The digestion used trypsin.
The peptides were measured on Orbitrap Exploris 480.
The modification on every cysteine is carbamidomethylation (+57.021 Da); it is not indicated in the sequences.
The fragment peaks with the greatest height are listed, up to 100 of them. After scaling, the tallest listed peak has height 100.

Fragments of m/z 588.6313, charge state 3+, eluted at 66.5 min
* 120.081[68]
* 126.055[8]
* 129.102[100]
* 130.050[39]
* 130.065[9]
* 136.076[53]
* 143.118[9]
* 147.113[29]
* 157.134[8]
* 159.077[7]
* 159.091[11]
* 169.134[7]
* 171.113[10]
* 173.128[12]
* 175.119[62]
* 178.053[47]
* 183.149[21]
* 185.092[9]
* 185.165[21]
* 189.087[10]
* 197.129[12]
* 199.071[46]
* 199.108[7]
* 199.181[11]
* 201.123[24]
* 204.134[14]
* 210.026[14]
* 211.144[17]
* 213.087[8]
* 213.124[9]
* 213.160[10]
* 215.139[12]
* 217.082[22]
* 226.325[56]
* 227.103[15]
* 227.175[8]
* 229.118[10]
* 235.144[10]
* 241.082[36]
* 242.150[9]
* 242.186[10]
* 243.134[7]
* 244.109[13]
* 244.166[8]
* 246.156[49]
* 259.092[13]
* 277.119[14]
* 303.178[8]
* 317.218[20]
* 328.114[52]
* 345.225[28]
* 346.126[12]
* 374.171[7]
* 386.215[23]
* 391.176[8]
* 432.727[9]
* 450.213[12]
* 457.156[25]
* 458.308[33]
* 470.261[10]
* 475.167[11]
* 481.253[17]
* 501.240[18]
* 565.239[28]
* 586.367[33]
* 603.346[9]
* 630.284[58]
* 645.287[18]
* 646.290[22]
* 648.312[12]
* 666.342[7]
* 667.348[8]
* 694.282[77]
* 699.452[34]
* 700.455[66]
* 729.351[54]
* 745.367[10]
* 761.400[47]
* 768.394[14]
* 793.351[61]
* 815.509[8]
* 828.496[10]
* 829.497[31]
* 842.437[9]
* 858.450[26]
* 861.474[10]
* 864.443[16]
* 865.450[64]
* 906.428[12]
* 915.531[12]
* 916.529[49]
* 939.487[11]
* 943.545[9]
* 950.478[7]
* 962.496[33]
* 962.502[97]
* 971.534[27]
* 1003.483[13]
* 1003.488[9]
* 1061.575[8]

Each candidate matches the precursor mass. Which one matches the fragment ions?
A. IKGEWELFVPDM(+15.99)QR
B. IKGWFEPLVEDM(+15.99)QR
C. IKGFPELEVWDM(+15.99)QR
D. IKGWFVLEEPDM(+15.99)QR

It is B, IKGWFEPLVEDM(+15.99)QR.

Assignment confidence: 0.99
Peak assignments: imm(F) at 120.081 | imm(W) at 159.091 | y1 at 175.119 | b2 at 242.186 | y2 at 303.178 | y3-CH4SO at 386.215 | y3 at 450.213 | y4-CH4SO at 501.240 | y4 at 565.239 | y5-CH4SO at 630.284 | y5 at 694.282 | y6-CH4SO at 729.351 | b6 at 761.400 | y6 at 793.351 | y7-CH4SO at 842.437 | b7 at 858.450 | y7 at 906.428 | y8-CH4SO at 939.487 | a8 at 943.545 | b8 at 971.534 | y8 at 1003.488